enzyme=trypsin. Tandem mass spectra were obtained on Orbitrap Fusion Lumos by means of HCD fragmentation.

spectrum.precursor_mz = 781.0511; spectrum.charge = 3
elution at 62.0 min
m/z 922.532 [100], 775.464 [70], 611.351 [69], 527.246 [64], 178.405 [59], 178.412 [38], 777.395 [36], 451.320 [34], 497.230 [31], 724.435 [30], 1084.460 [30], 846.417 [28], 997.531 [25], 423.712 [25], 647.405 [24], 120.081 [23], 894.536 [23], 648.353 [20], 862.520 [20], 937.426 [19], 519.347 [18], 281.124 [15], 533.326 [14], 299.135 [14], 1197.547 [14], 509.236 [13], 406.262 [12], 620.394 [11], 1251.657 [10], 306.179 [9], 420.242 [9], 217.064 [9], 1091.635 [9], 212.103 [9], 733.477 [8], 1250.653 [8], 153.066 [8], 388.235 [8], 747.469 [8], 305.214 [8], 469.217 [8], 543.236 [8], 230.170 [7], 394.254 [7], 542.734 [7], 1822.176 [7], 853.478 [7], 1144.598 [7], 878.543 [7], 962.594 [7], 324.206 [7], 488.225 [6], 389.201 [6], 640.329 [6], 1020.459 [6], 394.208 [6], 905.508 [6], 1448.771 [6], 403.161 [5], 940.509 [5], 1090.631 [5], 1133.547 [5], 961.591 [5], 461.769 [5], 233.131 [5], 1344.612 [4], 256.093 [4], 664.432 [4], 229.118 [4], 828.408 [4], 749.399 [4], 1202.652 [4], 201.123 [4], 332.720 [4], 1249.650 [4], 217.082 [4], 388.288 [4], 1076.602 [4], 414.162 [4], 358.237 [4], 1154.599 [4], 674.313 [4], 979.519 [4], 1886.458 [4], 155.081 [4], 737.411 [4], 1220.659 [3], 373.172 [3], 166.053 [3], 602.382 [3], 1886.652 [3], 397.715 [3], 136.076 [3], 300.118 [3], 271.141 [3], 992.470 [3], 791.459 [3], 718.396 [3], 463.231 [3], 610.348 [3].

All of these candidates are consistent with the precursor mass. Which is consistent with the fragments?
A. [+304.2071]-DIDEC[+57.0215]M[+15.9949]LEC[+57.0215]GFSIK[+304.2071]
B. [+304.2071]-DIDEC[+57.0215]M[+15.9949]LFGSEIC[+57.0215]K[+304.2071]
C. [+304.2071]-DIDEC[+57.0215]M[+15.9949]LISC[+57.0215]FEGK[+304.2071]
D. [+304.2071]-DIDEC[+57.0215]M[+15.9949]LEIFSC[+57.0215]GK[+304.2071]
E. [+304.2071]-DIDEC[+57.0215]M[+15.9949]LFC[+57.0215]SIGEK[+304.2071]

B.

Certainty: 0.99
Labelled peaks: 451.320 y1; 611.351 y2; 306.179 y2^2; 724.435 y3; 853.478 y4; 940.509 y5; 997.531 y6; 1144.598 y7; 420.242 b1; 533.326 b2; 648.353 b3; 777.395 b4; 937.426 b5; 1084.460 b6; 1197.547 b7; 1344.612 b8; 979.519 y6-H2O; 1020.459 b6-CH4SO; 1133.547 b7-CH4SO; 749.399 a4; 120.081 immonium F; 305.214 intact tag